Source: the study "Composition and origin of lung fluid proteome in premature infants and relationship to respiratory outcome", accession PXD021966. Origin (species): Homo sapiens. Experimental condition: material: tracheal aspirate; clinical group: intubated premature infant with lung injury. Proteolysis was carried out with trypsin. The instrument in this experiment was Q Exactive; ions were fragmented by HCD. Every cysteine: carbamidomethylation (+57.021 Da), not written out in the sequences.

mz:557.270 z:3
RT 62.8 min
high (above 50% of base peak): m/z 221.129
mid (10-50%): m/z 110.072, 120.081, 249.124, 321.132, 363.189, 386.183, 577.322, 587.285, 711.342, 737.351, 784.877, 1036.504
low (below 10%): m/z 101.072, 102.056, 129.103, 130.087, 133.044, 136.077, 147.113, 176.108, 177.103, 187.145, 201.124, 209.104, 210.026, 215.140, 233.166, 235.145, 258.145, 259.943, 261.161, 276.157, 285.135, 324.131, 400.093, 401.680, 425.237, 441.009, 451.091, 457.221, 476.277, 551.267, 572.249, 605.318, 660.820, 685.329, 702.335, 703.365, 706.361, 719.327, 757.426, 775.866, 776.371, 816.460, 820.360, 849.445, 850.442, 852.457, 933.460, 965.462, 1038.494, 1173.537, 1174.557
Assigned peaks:
* 147.11 = y1+ +K
* 276.16 = y2+ +E
* 363.19 = y3+ +S
* 476.28 = y4+ +L
* 577.32 = y5+ +T
* 737.35 = y6+ +C
* 850.44 = y7+ +I
* 965.46 = y8+ +D
* 1036.50 = y9+ +A
* 587.29 = y10++ +H
* 660.82 = y11++ +F
* 711.34 = y12++ +T
* 784.88 = y13++ +F
* 249.12 = b2+ +TF
* 820.36 = b7+
* 933.46 = b8+ +I
* 129.10 = y1-H2O+
* 130.09 = y1-NH3+
* 258.15 = y2-H2O+
* 702.34 = y12-H2O++
* 775.87 = y13-H2O++
* 776.37 = y13-NH3++
* 401.68 = b7-H2O++
* 221.13 = a2+
* 551.27 = parent-H2O+++
* 187.15 = TL-CO internal
* 201.12 = LS internal
* 209.10 = HA internal
* 215.14 = TL internal
* 285.14 = FH internal
* 324.13 = HAD internal
* 386.18 = TFH internal
* 457.22 = TFHA internal
* 102.06 = imm. E
* 110.07 = imm. H
* 120.08 = imm. F
* 133.04 = imm. C(cam)
Proposed peptide: TFTFHADICTLSEK
Posterior probability: 99%
Mods: only the fixed ones | Share of listed intensity explained: 80% | Cleavages seen: 13 of 13 | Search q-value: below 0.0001 | Protein: Albumin (ALB, P02768) | Location: 530-543 | Cleavage: one end was not made by the enzyme | Order not fixed by the main ion series: none